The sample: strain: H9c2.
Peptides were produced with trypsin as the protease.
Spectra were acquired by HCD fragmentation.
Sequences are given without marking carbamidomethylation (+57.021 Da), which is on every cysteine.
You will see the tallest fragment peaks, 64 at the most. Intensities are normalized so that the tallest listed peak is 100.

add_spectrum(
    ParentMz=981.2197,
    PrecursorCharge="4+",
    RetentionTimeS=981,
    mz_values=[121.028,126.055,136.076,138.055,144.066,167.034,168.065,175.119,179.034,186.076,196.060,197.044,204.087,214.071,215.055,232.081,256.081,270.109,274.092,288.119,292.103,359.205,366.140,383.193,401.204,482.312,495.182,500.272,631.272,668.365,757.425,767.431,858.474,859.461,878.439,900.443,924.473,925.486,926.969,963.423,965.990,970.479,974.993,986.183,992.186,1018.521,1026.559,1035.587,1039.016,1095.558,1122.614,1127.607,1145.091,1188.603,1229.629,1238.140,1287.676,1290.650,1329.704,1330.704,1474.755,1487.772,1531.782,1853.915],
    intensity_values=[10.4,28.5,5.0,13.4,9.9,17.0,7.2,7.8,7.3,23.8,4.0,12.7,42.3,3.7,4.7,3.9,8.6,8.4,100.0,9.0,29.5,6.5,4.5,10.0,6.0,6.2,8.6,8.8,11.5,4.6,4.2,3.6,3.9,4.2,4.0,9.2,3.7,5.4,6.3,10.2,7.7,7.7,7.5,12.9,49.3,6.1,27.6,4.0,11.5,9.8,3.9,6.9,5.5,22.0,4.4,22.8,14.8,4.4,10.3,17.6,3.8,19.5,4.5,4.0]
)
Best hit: EASIVVSVLHSPHSGPSYTPATSSTPPIR and O-linked sugar of composition HexNAc1Hex1NeuAc2 (+947.323 Da), position not fixed by the fragments (0.90)
Explained peaks: 274.09 = NeuAc-H2O oxonium, 992.19 = Y0+++, 204.09 = HexNAc oxonium, 292.10 = NeuAc oxonium, 1026.56 = y10+, 186.08 = HexNAc-H2O oxonium, 1238.14 = y24++, 1188.60 = y23++, 1487.77 = Y0++, 1287.68 = y25++, 138.06 = HexNAc fragment oxonium, 1039.02 = y20++, 383.19 = b4-H2O+, 144.07 = HexNAc fragment oxonium, 1095.56 = y21++, 288.12 = b3+, 500.27 = b5+, 270.11 = b3-H2O+, 175.12 = y1+, 970.48 = y19++, 965.99 = b19-H2O++, 974.99 = b19++, 168.07 = HexNAc-2H2O oxonium, 1127.61 = y11+, 926.97 = y18++, 482.31 = y4+, 401.20 = b4+, 1145.09 = y22++, 925.49 = y27+++, 136.08 = imm. Y, 668.37 = b7-H2O+, 1531.78 = y15+, 366.14 = HexHexNAc oxonium, 1290.65 = y12+, 1229.63 = y24-NH3++, 757.43 = y7+, 878.44 = y17++, 1035.59 = b10+, 858.47 = y8+, 1122.61 = b11+, 1474.76 = y14+, 924.47 = b18++, 767.43 = b8-H2O+